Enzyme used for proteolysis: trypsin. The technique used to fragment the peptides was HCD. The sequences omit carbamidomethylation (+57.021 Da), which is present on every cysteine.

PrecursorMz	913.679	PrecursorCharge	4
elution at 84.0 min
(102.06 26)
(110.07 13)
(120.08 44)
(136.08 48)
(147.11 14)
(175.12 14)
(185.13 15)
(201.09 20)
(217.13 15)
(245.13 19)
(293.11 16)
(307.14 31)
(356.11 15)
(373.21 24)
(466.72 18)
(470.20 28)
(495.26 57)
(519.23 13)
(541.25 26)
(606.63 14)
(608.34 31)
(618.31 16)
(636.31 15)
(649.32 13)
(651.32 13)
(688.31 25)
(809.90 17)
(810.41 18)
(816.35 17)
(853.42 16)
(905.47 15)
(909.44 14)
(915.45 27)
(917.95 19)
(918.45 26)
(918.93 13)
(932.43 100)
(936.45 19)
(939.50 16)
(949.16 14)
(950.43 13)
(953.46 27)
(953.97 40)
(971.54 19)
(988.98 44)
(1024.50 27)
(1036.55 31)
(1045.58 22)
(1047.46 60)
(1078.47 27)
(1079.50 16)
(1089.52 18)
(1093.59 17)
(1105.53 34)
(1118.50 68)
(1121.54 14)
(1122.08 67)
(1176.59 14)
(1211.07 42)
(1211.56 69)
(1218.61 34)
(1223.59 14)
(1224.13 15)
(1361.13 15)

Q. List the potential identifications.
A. {"AYFHVTCAQKEGLLSEAAAEEDIADPFFAYCK": "99%"}

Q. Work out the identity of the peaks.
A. 147.11 y1; 307.14 y2; 470.20 y3; 541.25 y4; 688.31 y5; 932.43 y7; 466.72 y7^2+; 1047.46 y8; 1118.50 y9; 519.23 b4; 618.31 b5; 950.43 b8; 1078.47 b9; 809.90 b14^2+; 853.42 b15^2+; 917.95 b16^2+; 953.46 b17^2+; 988.98 b18^2+; 1024.50 b19^2+; 1211.07 b22^2+; 909.44 b16-17^2+; 185.13 int. IA; 201.09 int. EA; 217.13 int. PF-28; 245.13 int. PF; 102.06 imm(E); 110.07 imm(H); 120.08 imm(F); 136.08 imm(Y); 918.45 b16^2+ iso1; 953.97 b17^2+ iso1

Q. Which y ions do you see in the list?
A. y1, y2, y3, y4, y5, y7, y8 and y9.

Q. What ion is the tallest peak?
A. mz=932.43; ion=y7; description=the last 7 residues (PFFAYCK), charge 1+

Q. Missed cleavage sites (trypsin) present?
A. Yes, 1; the enzyme did not cut after K10.

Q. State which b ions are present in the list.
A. b4, b5, b8, b9, b14, b15, b16, b17, b18, b19 and b22.